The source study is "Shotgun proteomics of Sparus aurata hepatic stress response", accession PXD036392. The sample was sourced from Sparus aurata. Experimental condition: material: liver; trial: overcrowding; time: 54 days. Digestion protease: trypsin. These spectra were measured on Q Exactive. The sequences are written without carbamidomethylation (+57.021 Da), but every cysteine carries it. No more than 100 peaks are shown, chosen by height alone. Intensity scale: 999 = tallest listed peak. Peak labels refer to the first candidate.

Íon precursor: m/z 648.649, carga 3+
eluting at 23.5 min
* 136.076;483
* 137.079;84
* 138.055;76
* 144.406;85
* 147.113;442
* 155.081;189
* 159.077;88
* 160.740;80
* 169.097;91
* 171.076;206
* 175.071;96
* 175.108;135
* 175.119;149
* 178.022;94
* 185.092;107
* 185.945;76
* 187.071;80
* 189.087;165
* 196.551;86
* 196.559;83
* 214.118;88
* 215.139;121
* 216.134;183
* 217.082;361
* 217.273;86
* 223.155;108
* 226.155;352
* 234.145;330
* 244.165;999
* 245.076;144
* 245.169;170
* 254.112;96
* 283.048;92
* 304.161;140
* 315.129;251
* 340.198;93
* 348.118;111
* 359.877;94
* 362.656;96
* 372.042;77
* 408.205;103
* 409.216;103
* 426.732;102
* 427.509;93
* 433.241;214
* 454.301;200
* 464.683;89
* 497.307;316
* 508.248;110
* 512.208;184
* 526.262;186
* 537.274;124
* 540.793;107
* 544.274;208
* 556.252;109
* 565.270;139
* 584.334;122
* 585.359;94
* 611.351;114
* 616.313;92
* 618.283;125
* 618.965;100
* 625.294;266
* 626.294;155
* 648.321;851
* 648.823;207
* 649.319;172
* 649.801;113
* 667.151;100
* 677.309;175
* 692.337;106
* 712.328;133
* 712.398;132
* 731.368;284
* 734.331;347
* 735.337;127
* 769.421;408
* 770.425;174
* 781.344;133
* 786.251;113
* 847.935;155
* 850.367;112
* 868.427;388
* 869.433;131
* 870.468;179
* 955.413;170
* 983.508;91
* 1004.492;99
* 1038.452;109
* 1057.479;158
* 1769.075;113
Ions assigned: y1+ +K = 147.113, y2+ +P = 244.165, y5+ +PGV = 497.307, y6+ +N = 611.351, y7+ +T = 712.398, y8+ +G = 769.421, y9+ +T = 870.468, b2+ +SE = 217.082, b5+ +SAH = 512.208, b6+ +I = 625.294, b7+ +S = 712.328, y2-H2O+ = 226.155, y9-H2O++ = 426.732, b8-H2O+ = 781.344, b10-H2O+ = 955.413, a2+ = 189.087, int(SAHI) = 409.216, y2+ 13C = 245.169, b6+ 13C = 626.294, y8+ 13C = 770.425
Top candidate: SESAHISSSSTTGTNPGVPK, confident
PTMs: none | Calculated mass: 1942.9232 Da | Share of listed intensity explained: 32% | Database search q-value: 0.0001 | Species: Sparus aurata | Observed mass: 1942.925 Da | Order not shown by the fragments: S1-E2, S3-H5, S8-T11, P16-V18